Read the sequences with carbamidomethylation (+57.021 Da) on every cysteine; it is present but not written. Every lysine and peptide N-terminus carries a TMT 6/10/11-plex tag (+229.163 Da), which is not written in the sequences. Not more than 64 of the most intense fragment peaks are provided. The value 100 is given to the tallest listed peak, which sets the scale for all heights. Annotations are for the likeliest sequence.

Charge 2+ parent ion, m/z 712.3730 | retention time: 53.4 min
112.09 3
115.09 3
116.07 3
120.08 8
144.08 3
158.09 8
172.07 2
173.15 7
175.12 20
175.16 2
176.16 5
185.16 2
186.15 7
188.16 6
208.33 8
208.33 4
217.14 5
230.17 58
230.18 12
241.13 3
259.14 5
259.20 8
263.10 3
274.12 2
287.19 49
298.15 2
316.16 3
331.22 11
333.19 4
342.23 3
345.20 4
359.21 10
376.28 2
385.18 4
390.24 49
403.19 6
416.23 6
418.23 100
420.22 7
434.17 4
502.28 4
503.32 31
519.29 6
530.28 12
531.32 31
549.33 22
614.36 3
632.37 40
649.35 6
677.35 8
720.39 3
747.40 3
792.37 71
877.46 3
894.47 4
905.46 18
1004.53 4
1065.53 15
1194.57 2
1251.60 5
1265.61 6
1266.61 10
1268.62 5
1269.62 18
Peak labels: {"175.12": "y1 +R", "333.19": "y3 +GT", "420.22": "y4 +S", "519.29": "y5 +V", "632.37": "y6 +I", "747.40": "y7 +D", "894.47": "y8 +F", "1065.53": "y10 +GN", "359.21": "b1 +E", "416.23": "b2 +G", "530.28": "b3 +N", "677.35": "b4 +F", "792.37": "b5 +D", "905.46": "b6 +I", "1004.53": "b7 +V", "158.09": "y1-NH3", "259.14": "y2-NH3", "316.16": "y3-NH3", "403.19": "y4-NH3", "614.36": "y6-H2O", "331.22": "a1", "502.28": "a3", "649.35": "a4", "877.46": "a6", "434.17": "int. GNFD", "112.09": "immonium R-NH3", "120.08": "immonium F", "230.17": "tag ion"}
Sequence: EGNFDIVSGTR
Confidence: 0.99
Other candidates: none found
Chemical formula: C58[13C]4H99N16[15N]O21; Calculated monoisotopic mass: 1422.7306 Da; Share of listed intensity explained: 45%; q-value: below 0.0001; From protein: Dolichol-phosphate mannosyltransferase subunit 1 (DPM1, O60762); Location: 137-147; Order taken from the database: G9-T10

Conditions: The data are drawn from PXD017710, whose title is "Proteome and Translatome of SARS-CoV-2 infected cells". The origin of the sample is Homo sapiens. The sample: run type: fraction series; material: cells; fraction: 3. Digestion was done with trypsin. Tandem mass spectra were obtained on Q Exactive HF by means of HCD fragmentation.